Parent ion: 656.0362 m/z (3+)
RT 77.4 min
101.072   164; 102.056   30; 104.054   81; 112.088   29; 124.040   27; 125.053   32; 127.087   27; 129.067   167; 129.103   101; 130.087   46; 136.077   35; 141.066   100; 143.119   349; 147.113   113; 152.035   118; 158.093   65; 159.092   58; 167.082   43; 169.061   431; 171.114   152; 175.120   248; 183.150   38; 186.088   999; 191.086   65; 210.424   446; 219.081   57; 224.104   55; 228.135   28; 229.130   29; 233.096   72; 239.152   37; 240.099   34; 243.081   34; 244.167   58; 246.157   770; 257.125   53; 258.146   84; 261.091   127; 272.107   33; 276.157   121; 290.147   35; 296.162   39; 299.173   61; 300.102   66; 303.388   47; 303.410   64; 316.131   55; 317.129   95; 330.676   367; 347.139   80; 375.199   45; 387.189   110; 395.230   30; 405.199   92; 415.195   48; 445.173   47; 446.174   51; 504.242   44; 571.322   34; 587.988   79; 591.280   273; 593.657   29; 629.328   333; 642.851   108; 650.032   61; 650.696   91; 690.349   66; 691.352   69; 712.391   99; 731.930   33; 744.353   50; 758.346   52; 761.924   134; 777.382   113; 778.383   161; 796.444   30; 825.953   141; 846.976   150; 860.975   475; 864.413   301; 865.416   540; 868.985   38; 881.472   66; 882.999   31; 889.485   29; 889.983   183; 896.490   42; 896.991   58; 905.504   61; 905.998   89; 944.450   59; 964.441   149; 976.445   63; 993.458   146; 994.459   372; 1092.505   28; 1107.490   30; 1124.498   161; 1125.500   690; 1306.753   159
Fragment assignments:
175.120  y1
246.157  y2
375.199  y3
504.242  y4
330.676  y5^2+
642.851  y11^2+
171.114  b2
299.173  b3
1306.753  b12
731.930  b13^2+
860.975  b15^2+
896.490  b16^2+
158.093  y1-NH3
229.130  y2-NH3
758.346  y6-NH3
944.450  y8-NH3
712.391  y12-NH3^2+
761.924  y13-NH3^2+
825.953  y14-NH3^2+
889.485  y15-H2O^2+
889.983  y15-NH3^2+
143.119  a2
650.032  precursor-H2O^3+
415.195  internal REE
101.072  imm(Q)
102.056  imm(E)
112.088  imm(R-NH3)
896.991  b16^2+ M+1
Match: AVQQVRPILSVDREEAR
Match probability: 99%
Other contenders: none close
Formula: C83H144N28O27 | Mass error: +5.7 ppm | Intensity explained: 31% | Bond coverage: 8 of 16 | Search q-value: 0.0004 | Protein: NADH dehydrogenase [ubiquinone] 1 alpha subcomplex subunit 6 (ND-B14, Q7JZK1) | Position in protein: 10-26 | Observed mass: 1965.087 Da | Order not fixed by the main ion series: A1-V2, Q4-R6, P7-D12
Another precursor seems to contribute: GQMESSVWEEK, charge 2, m/z 655.29; its peaks: y1 147.113, b2 186.088, y2 276.157, b3 317.129, y3 405.199, b4 446.174, y4 591.280, y5 690.349, y6 777.382, y7 864.413, y8 993.458, y9 1124.498

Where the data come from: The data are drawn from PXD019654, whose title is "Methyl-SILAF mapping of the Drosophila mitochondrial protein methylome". Species of origin: Drosophila melanogaster. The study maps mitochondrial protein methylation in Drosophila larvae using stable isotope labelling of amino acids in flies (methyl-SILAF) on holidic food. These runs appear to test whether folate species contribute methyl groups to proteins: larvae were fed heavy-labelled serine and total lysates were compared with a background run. Digestion of the proteins employed trypsin. The method of fragmentation was HCD.